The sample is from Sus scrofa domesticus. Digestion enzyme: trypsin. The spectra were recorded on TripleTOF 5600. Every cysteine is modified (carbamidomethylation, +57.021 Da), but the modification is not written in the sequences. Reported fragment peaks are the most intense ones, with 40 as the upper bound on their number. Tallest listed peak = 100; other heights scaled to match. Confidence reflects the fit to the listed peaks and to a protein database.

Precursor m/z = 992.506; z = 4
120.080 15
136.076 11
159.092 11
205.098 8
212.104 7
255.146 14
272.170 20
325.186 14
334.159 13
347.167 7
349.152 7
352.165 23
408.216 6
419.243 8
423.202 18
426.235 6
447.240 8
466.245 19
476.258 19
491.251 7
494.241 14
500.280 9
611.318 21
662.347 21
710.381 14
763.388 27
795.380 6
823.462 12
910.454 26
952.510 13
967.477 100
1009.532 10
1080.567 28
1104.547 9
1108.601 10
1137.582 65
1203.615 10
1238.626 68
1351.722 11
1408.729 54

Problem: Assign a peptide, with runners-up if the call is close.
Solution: GFFAAPNLTGQVLEGVYGQFWLYGITGIGFTWGFPR, secure

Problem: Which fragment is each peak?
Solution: imm(F) at 120.08; imm(Y) at 136.08; imm(W) at 159.09; b2 at 205.10; int. PN at 212.10; y2-NH3 at 255.15; y2 at 272.17; int. PNL at 325.19; b3-H2O at 334.16; int. YGQ at 349.15; b3 at 352.17; y3 at 419.24; b4 at 423.20; int. PNLT at 426.24; int. FWL at 447.24; a5 at 466.25; y4 at 476.26; b5 at 494.24; y11-NH3^2+ at 611.32; y5 at 662.35; y6 at 763.39; y7 at 910.45; y8 at 967.48; y17^2+ at 1009.53; y9 at 1080.57; b11 at 1104.55; y10 at 1137.58; b12 at 1203.62; y11 at 1238.63; y12 at 1351.72; y13 at 1408.73

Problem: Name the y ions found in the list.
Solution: y2, y3, y4, y5, y6, y7, y8, y9, y10, y11, y12, y13 and y17.